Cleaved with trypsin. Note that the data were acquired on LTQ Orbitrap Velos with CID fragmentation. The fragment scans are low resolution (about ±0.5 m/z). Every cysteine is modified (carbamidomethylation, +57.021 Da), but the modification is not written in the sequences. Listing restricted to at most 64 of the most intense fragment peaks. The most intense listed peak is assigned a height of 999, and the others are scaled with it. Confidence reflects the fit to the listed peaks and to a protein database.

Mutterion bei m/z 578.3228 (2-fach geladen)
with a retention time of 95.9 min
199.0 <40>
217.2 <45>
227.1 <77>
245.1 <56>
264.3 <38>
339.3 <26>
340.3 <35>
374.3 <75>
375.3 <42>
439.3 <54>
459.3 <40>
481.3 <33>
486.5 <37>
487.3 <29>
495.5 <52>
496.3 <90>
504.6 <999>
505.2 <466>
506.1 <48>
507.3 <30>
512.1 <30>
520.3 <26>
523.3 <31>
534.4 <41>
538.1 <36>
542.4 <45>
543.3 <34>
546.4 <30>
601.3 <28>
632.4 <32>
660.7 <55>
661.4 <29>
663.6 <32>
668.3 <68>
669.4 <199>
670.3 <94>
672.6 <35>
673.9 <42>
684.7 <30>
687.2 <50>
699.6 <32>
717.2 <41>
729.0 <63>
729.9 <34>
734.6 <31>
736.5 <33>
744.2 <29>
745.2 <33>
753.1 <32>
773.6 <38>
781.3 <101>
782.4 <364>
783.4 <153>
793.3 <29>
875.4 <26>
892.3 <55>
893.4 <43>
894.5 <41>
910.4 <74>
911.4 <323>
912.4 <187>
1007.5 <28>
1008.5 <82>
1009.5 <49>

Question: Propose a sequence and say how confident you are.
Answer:
1) FPELNYQLK[Label:2H(4)] (firm, 99%)

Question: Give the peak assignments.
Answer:
264.3,y2
669.4,y5
782.4,y6
911.4,y7
1008.5,y8
504.6,y8++
245.1,b2
601.3,b5
892.3,b7
227.1,b2-H2O
875.4,b7-NH3
217.2,a2
670.3,y5 isotope
783.4,y6 isotope
912.4,y7 isotope
1009.5,y8 isotope

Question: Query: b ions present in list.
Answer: b2, b5 and b7.

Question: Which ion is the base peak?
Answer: The signal at m/z 504.6 corresponds to y8++, namely the last 8 residues (PELNYQLK), charge 2+.

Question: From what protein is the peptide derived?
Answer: Signal transducer and activator of transcription 3 (STAT3, P40763), residues 355 to 363.